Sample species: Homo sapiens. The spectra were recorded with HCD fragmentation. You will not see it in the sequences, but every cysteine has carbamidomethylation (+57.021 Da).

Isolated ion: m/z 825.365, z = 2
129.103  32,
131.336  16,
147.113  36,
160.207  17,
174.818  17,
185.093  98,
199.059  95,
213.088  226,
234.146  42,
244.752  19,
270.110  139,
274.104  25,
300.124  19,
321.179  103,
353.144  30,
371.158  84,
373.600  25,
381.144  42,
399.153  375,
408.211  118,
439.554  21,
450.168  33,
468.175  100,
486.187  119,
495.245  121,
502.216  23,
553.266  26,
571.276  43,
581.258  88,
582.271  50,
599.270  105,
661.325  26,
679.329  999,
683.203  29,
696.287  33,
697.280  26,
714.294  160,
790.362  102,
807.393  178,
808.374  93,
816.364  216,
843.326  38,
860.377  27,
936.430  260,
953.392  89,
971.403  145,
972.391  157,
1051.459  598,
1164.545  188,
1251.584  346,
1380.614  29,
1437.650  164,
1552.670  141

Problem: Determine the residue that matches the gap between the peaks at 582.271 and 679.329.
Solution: Between the peaks lies a gap of 97.058, matching proline (P), for which the residue mass is 97.053.

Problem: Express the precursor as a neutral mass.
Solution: 1648.715 Da, obtained as 2 × (m/z − 1.00728).

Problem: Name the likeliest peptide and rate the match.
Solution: PDGESLDEQPSSSSSK
How sure: very strong

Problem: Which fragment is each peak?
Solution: 129.10 -> y1-H2O | 147.11 -> y1 | 185.09 -> a2 | 213.09 -> b2 | 234.15 -> y2 | 270.11 -> b3 | 274.10 -> internal-GES | 321.18 -> y3 | 371.16 -> a4 | 381.14 -> b4-H2O | 399.15 -> b4 | 408.21 -> y4 | 468.18 -> b5-H2O | 486.19 -> b5 | 495.25 -> y5 | 571.28 -> a6 | 581.26 -> b6-H2O | 582.27 -> y6 | 599.27 -> b6 | 661.33 -> y7-H2O | 679.33 -> y7 | 696.29 -> b7-H2O | 714.29 -> b7 | 790.36 -> y8-NH3 | 807.39 -> y8 | 816.36 -> parent-H2O^2 | 936.43 -> y9 | 953.39 -> b9-H2O | 971.40 -> b9 | 1051.46 -> y10 | 1164.55 -> y11 | 1251.58 -> y12 | 1380.61 -> y13 | 1437.65 -> y14 | 1552.67 -> y15

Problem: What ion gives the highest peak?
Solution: Peak at m/z 679.329, assigned y7: the last 7 residues (PSSSSSK), charge 1+.

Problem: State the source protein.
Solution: Cdc42 effector protein 4 (CDC42EP4, Q9H3Q1), residues 60 to 75.

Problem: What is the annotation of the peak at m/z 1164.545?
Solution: m/z 1164.545 = y11; the last 11 residues (LDEQPSSSSSK), charge 1+.

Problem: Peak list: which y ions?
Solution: y1, y2, y3, y4, y5, y6, y7, y8, y9, y10, y11, y12, y13, y14 and y15.